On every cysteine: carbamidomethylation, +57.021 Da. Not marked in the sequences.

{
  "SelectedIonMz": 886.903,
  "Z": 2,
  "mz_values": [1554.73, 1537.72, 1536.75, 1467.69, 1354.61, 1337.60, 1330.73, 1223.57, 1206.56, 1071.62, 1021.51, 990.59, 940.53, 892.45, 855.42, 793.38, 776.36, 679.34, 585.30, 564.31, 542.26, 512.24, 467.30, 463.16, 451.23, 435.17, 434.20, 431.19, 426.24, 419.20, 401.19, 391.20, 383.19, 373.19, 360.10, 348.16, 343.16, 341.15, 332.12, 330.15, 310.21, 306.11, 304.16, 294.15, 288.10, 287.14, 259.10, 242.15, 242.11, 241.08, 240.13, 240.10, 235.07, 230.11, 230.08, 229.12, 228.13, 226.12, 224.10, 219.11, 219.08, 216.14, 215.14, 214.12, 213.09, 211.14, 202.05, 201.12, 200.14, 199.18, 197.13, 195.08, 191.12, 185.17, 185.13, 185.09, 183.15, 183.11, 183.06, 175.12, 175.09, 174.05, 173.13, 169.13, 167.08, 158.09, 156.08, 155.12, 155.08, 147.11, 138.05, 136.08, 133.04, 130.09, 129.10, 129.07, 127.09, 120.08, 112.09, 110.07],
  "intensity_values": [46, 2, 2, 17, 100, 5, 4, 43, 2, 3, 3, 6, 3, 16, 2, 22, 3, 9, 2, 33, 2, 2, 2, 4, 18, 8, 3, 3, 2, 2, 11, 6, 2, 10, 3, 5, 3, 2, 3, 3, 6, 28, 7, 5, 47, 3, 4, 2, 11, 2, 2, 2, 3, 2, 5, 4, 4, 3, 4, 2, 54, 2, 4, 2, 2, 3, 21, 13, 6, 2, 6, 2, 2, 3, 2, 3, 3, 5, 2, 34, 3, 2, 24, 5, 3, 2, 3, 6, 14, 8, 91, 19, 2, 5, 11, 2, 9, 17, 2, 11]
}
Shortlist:
1) AM[+15.9949]SIMN[-17.0265]SFVNDIFER	0.70
Neutral mass: 1771.791 Da
Peak labels:
1354.61 y11
219.08 b2
288.10 b3-H2O
1554.73 y13
1223.57 y10
175.12 y1
564.31 y4
306.11 b3
173.13 int. SI-CO
793.38 y6
451.23 y3
120.08 immonium F
1467.69 y12
892.45 y7
155.08 b2-CH4SO
201.12 int. SI
242.11 b3-CH4SO
401.19 b4-H2O
679.34 y5
304.16 y2
391.20 a4
230.08 int. ND
183.11 int. SI-H2O
229.12 int. DI
463.16 int. MN[-17.0265]SF
235.07 int. M[+15.9949]S
776.36 y6-NH3
431.19 int. N[-17.0265]SFV
287.14 y2-NH3
434.20 y3-NH3
332.12 int. N[-17.0265]SF
343.16 int. NDI
1021.51 y8-H2O
419.20 b4
158.09 y1-NH3
112.09 immonium R-NH3
214.12 int. VN

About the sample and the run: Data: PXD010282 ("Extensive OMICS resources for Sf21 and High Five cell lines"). The study covers Spodoptera frugiperda and Trichoplusia ni. Protease for the digest: trypsin. Fragment m/z values are singly charged equivalents where a charge could be assigned, and as recorded otherwise.